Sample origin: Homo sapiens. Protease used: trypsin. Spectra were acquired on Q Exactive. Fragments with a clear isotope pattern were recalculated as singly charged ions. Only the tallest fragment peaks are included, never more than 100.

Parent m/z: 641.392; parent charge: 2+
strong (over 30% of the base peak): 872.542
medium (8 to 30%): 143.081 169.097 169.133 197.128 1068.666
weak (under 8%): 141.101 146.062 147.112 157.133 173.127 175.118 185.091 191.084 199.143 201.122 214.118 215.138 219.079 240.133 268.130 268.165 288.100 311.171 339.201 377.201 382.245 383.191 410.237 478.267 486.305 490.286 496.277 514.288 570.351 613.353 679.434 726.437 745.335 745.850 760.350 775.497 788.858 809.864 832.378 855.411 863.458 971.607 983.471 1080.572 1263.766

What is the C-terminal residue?
Lysine, written K.

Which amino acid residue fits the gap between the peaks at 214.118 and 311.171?
Subtraction gives 97.053, which matches the residue mass of proline (P) (97.053).

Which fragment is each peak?
147.112 -> y1, 775.497 -> y7, 872.542 -> y8, 971.607 -> y9, 486.305 -> y9 2+, 1068.666 -> y10, 570.351 -> y11 2+, 143.081 -> b2, 214.118 -> b3, 311.171 -> b4, 410.237 -> b5, 382.245 -> a5, 141.101 -> internal AP-CO, 169.097 -> internal AP, 169.133 -> internal PV-CO, 197.128 -> internal PV, 215.138 -> internal TL, 240.133 -> internal AAP, 268.165 -> internal APV, 339.201 -> internal AAPV, 496.277 -> internal PVPTT, 514.288 -> internal PTTTL, 613.353 -> internal PTTTLV

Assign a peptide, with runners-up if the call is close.
AAAPVPTTTLVLK (prob. 99%)

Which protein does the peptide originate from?
Protein SON (SON, P18583), residues 246 to 258.

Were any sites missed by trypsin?
Missed cleavages: none.

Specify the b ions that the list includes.
b2, b3, b4 and b5.

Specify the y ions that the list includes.
y1, y7, y8, y9, y10 and y11.